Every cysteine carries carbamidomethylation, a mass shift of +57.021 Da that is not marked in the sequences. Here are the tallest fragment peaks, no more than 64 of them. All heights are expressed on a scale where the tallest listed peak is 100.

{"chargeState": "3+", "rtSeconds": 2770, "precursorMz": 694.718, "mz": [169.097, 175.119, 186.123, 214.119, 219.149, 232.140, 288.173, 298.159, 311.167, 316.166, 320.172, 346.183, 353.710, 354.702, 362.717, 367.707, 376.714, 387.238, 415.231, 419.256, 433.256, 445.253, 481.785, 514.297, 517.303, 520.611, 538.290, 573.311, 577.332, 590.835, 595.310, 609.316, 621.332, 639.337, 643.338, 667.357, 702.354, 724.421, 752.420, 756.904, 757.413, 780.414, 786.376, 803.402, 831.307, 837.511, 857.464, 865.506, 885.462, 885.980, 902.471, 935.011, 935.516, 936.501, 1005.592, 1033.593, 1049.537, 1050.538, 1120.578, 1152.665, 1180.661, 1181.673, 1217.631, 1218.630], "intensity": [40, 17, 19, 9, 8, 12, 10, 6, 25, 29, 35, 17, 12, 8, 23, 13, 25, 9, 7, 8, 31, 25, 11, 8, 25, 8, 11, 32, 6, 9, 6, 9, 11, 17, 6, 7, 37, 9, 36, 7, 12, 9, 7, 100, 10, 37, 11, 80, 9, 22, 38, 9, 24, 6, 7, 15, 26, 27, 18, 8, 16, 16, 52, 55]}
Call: DLPLAELLAPFGVMLTPDVA
Confidence in the match: weak, 60%
Runners-up: DLPLAELLPAFGVMLTPDVA [very weak, 25%]
Measured neutral mass: 2081.132 Da
Interpreted peaks under the best match: int(APF) at 316.166; int(MLT) at 346.183; int(VMLT) at 445.253; b6-H2O+ at 621.332; b6+ at 639.337; b7+ at 752.420; a8+ at 837.511; b8+ at 865.506; y9+ at 902.471; b10+ at 1033.593; y10+ at 1049.537; y10+ isotope at 1050.538; a11+ at 1152.665; b11+ at 1180.661; b11+ isotope at 1181.673; y12+ at 1217.631; y12+ isotope at 1218.630

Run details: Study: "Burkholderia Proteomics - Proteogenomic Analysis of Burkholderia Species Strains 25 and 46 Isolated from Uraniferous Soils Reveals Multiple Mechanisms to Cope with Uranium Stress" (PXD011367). The material is from Burkholderia sp. H5.7(2011). Digestion of the proteins employed trypsin. Tandem mass spectra were obtained on Q Exactive.